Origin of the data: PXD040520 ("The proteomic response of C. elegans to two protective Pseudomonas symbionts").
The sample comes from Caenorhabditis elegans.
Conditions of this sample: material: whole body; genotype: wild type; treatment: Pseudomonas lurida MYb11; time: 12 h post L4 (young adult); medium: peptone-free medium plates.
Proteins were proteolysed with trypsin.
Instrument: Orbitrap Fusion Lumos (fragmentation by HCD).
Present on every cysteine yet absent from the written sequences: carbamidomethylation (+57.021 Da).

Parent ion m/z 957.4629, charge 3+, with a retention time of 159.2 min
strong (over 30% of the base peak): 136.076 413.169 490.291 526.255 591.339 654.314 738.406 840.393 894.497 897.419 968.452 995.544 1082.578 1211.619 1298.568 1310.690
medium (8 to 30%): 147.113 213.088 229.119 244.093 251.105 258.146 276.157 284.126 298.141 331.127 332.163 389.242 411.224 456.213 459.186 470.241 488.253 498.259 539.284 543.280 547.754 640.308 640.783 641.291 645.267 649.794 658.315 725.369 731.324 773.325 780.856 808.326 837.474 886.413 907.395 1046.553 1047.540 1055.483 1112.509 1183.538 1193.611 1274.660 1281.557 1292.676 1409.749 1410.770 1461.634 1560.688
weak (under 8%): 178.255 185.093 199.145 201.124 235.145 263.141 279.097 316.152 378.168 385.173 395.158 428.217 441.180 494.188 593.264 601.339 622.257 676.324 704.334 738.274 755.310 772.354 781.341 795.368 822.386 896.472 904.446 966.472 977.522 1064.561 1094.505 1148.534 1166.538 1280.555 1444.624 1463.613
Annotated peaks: 147.11 is y1, 276.16 is y2, 389.24 is y3, 490.29 is y4, 591.34 is y5, 738.41 is y6, 837.47 is y7, 894.50 is y8, 995.54 is y9, 1082.58 is y10, 1211.62 is y11, 1310.69 is y12, 1409.75 is y13, 213.09 is b2, 284.13 is b3, 413.17 is b4, 526.26 is b5, 654.31 is b6, 840.39 is b7, 897.42 is b8, 968.45 is b9, 1055.48 is b10, 1112.51 is b11, 1183.54 is b12, 1298.57 is b13, 1461.63 is b14, 1560.69 is b15, 258.15 is y2-H2O, 1064.56 is y10-H2O, 1193.61 is y11-H2O, 1292.68 is y12-H2O, 395.16 is b4-H2O, 822.39 is b7-H2O, 1094.51 is b11-H2O, 1280.56 is b13-H2O, 1281.56 is b13-NH3, 185.09 is a2, 385.17 is a4, 498.26 is a5, 199.15 is internal-VV, 201.12 is internal-VE-CO, 229.12 is internal-VE, 235.15 is internal-YV-CO, 244.09 is internal-GAD, 251.11 is internal-DY-CO, 263.14 is internal-YV, 279.10 is internal-DY, 298.14 is internal-PAE, 316.15 is internal-VES, 331.13 is internal-SGAD, 378.17 is internal-DYV, 411.22 is internal-PAEI, 539.28 is internal-PAEIQ, 725.37 is internal-PAEIQW, 136.08 is imm Y
Possible sequences: {"DPAEIQWGASGADYVVESTGVFTTIEK": "confident, 98%"}
Chemical formula: C128H192N30O45
Monoisotopic mass: 2869.3658 Da
Precursor error: +0.4 ppm
Intensity explained: 80%
Cleavages seen: 25 of 26